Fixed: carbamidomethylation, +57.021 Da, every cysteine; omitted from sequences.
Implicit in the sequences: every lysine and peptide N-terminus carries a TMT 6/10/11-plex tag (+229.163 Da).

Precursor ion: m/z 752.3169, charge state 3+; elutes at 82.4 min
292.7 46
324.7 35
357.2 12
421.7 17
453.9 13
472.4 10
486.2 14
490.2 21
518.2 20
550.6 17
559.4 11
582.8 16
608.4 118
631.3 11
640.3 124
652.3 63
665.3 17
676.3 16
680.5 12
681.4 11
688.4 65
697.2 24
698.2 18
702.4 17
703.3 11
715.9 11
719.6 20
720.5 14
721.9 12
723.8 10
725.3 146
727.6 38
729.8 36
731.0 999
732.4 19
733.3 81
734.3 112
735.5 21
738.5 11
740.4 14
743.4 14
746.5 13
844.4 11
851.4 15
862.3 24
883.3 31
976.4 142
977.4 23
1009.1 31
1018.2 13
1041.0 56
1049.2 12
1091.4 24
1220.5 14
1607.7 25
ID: RM[Oxidation]DEEEEDNEGGEWER (0.99)
Mods: oxidation on M2
Chemical formula: C87[13C]4H136N25[15N]O39S
Monoisotopic mass: 2253.9283 Da
Error: +0.2 ppm
Matched intensity: 61%
Backbone bonds with an ion: 7 of 15
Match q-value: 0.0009
Source protein: Eukaryotic translation initiation factor 3 subunit C (Eif3c, B5DFC8)
Residues: 286-301
Organism: Rattus norvegicus
Observed mass: 2253.929 Da
Residues whose order the peaks leave open: R1-D3, G11-E13, W14-E15
Ions assigned: {"490.2": "y(3)+ +WER", "733.3": "y(6)+ +GGE", "862.3": "y(7)+ +E", "976.4": "y(8)+ +N", "1091.4": "y(9)+ +D", "1607.7": "y(13)+", "324.7": "b(3)++ +RM[Oxidation]D", "640.3": "b(8)++", "697.2": "b(9)++ +N", "883.3": "b(13)++", "1041.0": "b(15)++ +WE", "731.0": "y(12)-H2O++", "688.4": "b(9)-H2O++", "977.4": "y(8)+ isotope"}

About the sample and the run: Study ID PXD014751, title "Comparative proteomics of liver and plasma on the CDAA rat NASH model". The sample analysed here came from Rattus norvegicus. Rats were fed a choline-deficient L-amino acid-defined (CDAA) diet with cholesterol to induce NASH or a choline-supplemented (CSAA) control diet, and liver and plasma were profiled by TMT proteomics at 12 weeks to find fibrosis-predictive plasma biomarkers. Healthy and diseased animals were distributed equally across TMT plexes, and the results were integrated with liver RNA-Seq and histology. Recorded for this sample: strain: Han Wistar (RjHan:WI); time: 12 weeks on diet; diet: CDAA and CSAA animals mixed in one TMT plex. Digestion was done with trypsin. Fragmentation: CID; instrument: Orbitrap Fusion Lumos. Fragments were measured at unit resolution, so match them within 0.5 m/z.